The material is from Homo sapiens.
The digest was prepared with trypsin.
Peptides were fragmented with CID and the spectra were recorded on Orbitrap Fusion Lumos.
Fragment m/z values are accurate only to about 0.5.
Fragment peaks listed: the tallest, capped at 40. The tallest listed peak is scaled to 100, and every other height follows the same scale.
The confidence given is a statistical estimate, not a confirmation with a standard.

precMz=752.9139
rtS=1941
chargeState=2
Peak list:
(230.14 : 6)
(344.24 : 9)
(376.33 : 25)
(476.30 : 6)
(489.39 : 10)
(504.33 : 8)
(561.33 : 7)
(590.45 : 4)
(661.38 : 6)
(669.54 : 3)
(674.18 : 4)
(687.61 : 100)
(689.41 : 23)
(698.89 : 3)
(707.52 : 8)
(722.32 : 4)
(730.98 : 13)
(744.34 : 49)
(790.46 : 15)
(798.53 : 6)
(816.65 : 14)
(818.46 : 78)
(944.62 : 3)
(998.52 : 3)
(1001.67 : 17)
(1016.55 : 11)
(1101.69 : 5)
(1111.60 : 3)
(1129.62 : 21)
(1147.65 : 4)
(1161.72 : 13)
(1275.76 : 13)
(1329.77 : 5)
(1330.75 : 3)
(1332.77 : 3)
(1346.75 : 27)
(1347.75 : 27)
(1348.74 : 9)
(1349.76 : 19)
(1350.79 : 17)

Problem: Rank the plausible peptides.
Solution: (+229.16)-NC(+57.02)GQEPTLK(+229.16)
How sure: very high, 99%

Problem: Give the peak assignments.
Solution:
344.24 b1
376.33 y1
476.30 a2
489.39 y2
504.33 b2
561.33 b3
590.45 y3
661.38 a4
669.54 y4-H2O
687.61 y4
689.41 b4
744.34 precursor-H2O²⁺
790.46 a5
798.53 y5-H2O
816.65 y5
818.46 b5
944.62 y6
998.52 b7-H2O
1001.67 y7
1016.55 b7
1101.69 a8
1111.60 b8-H2O
1129.62 b8
1161.72 y8

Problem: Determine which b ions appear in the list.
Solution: b1, b2, b3, b4, b5, b7 and b8.

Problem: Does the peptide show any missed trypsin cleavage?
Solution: No missed sites.